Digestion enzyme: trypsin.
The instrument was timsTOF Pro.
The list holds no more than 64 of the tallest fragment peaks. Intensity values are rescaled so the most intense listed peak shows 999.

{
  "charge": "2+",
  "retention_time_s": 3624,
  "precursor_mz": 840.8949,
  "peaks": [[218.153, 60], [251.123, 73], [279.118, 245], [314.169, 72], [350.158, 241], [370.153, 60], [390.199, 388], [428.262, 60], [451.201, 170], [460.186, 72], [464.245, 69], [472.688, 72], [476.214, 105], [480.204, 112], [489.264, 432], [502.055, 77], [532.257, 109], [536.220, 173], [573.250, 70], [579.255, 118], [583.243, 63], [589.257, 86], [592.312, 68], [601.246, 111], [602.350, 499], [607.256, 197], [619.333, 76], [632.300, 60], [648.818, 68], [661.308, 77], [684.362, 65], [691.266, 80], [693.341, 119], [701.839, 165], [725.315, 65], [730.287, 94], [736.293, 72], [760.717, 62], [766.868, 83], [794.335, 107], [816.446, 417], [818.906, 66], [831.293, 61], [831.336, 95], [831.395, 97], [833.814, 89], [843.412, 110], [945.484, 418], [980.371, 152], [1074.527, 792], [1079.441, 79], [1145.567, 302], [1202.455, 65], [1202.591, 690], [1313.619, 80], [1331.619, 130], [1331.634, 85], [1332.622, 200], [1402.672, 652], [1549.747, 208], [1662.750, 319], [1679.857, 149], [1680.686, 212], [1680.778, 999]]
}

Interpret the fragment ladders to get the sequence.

Charge 2+ and m/z 840.8949 put the neutral mass of the precursor at 1679.775 Da.

We read the y series from the C-terminus, starting from water plus a proton (19.018):
y2 218.153: +199.135 = a gap consistent with A + K
y4 390.199: +172.046 = a gap consistent with D + G
y5 489.264: +99.065 = V
y6 602.350: +113.086 = L/I
y8 816.446: +214.096 = a gap consistent with D + V
y9 945.484: +129.038 = E
y10 1074.527: +129.043 = E
y11 1145.567: +71.040 = A
y12 1202.591: +57.024 = G
y13 1331.634: +129.043 = E
y14 1402.672: +71.038 = A
y15 1549.747: +147.075 = F
From the final y ion to the whole peptide (MH+): 131.04 = M

Reading the b ions from the N-terminus, with a proton (1.007) as the start:
b2 279.118: +278.111 = a gap consistent with F + M
b3 350.158: +71.040 = A
b ion 536.220: +186.062 = a gap consistent with W, or A + D, or E + G
b ion 607.256: +71.036 = A
b ion 736.293: +129.037 = E
b ion 980.371: +244.078 = a gap consistent with D + E, or M(+15.99) + P
b ion 1079.441: +99.070 = V

From b 980.371, y 816.446 and the neutral mass: 115.03 = D

The steps fix MFAEGAEEDVLV[172.046][199.135], where a mass stands for residues that they leave open. L is written for L/I.

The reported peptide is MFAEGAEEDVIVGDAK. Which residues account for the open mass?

GD weighs 172.048, for the gap of 172.046.
AK weighs 199.132, for the gap of 199.135.
Whole peptide: calculated 1679.771 Da, measured 1679.775.

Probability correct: 99%
Assigned peaks: y2 (218.153) | a2 (251.123) | b2 (279.118) | b3 (350.158) | y4 (390.199) | y9-H2O 2+ (464.245) | y5 (489.264) | b5 (536.220) | y6 (602.350) | b6 (607.256) | y14 2+ (701.839) | b7 (736.293) | y15-NH3 2+ (766.868) | y8 (816.446) | y9 (945.484) | b9 (980.371) | y10 (1074.527) | b10 (1079.441) | y11 (1145.567) | y12 (1202.591) | y13-H2O (1313.619) | y13 (1331.634) | y14 (1402.672) | y15 (1549.747) | parent (1680.778)